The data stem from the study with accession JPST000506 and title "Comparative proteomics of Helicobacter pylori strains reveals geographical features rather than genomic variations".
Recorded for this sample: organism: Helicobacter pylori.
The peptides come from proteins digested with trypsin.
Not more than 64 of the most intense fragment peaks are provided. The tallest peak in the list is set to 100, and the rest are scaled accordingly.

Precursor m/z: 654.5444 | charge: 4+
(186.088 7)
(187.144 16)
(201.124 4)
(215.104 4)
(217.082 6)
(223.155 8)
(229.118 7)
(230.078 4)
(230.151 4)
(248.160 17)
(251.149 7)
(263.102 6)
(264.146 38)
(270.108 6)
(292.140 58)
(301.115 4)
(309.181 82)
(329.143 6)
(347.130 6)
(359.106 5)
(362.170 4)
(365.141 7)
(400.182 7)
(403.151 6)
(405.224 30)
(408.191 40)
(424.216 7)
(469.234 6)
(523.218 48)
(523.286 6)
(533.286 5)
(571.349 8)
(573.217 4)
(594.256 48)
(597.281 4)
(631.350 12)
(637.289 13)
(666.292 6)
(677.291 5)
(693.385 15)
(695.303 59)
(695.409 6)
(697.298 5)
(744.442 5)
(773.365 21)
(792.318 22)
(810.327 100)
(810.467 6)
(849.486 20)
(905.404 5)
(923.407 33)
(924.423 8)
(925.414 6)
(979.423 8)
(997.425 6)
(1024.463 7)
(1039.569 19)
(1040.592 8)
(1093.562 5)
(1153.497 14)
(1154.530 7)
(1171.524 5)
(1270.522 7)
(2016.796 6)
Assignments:
| m/z | ion |
|---|---|
| 201.124 | int LD-CO |
| 217.082 | int DT |
| 223.155 | int HI-CO |
| 229.118 | int LD |
| 230.151 | y2-H2O |
| 248.160 | y2 |
| 251.149 | int HI |
| 263.102 | int FD |
| 264.146 | a2 |
| 292.140 | b2 |
| 405.224 | b3 |
| 408.191 | y3 |
| 523.218 | y4 |
| 533.286 | b4 |
| 594.256 | y5 |
| 677.291 | y6-H2O |
| 695.303 | y6 |
| 792.318 | y7-H2O |
| 810.327 | y7 |
| 905.404 | y8-H2O |
| 923.407 | y8 |
| 1024.463 | y9 |
| 1171.524 | y10 |
Matches: {"(cam)-PHIQSSHSNHFDFTLDTADC(cam)TK": 0.60, "PH(cam)IQSSHSNHFDFTLDTADC(cam)TK": 0.10}
The doubt is over which residue is modified.